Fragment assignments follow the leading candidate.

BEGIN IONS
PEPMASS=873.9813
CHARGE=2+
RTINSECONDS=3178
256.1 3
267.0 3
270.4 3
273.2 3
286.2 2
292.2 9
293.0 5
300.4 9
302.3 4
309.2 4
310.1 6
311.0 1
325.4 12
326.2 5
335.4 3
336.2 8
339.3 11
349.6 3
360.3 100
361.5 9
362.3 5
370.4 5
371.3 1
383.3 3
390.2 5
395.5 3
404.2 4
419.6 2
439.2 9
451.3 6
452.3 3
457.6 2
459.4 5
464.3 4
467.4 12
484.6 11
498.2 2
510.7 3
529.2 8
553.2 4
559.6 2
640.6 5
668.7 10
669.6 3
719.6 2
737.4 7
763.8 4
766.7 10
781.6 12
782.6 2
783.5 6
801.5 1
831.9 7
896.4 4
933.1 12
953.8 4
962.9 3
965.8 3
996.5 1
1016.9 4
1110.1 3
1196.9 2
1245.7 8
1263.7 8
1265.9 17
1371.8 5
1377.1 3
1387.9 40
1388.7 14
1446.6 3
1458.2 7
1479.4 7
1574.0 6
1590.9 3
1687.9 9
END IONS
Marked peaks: 360.3 -> y_4 | 766.7 -> y_7 +QYD | 1263.7 -> y_12 | 1377.1 -> y_13 +L | 1590.9 -> y_15 +LT | 270.4 -> b_2 +RL | 484.6 -> b_4 +TL | 668.7 -> b_6 +PS | 781.6 -> b_7 +L | 1387.9 -> b_12 | 286.2 -> y_3-NH3 | 1245.7 -> y_12-H2O | 1574.0 -> y_15-NH3 | 467.4 -> b_4-NH3 | 763.8 -> b_7-H2O | 640.6 -> a_6 | 953.8 -> a_9 | 361.5 -> y_4 iso1 | 669.6 -> b_6 iso1 | 782.6 -> b_7 iso1 | 1388.7 -> b_12 iso1
Rank 1: RLTLPSLSLQYDGAGR 0.99
Modified residues: none | Explained intensity: 50% | Bonds covered: 8 of 15 | Protein: Alpha-N-acetylgalactosaminide alpha-2,6-sialyltransferase 2 (St6galnac2, C0J8I2) | Location: 266-281 | Taxon: Mus musculus

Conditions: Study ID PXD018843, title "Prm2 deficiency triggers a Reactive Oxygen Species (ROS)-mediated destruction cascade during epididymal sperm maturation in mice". The biological material was derived from Mus musculus. Protease for the digest: trypsin. Instrument: LTQ Orbitrap Elite; fragmentation: CID. The fragment scans are low resolution (about ±0.5 m/z).